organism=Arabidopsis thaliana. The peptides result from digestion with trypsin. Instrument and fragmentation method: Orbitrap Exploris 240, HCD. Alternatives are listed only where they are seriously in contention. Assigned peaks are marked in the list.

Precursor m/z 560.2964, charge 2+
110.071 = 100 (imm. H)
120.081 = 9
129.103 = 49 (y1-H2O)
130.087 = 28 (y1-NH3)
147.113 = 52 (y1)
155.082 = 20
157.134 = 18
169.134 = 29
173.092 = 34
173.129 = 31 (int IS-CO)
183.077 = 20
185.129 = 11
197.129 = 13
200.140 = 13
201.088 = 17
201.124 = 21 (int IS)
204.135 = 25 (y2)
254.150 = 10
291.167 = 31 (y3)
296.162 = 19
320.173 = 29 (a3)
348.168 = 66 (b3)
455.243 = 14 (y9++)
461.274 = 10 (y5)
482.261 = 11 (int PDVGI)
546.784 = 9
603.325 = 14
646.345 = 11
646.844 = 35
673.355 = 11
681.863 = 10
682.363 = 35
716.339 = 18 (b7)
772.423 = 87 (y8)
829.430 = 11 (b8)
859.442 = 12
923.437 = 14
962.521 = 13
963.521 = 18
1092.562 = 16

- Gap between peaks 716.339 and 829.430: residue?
  That is a gap of 113.091, so it matches leucine or isoleucine (L/I) (residue mass 113.084).

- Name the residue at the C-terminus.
  Lysine, written K.

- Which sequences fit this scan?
  * [Gln->pyro-Glu]-QVHPDVGISGK	confident

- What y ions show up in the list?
  y1, y2, y3, y5, y8 and y9.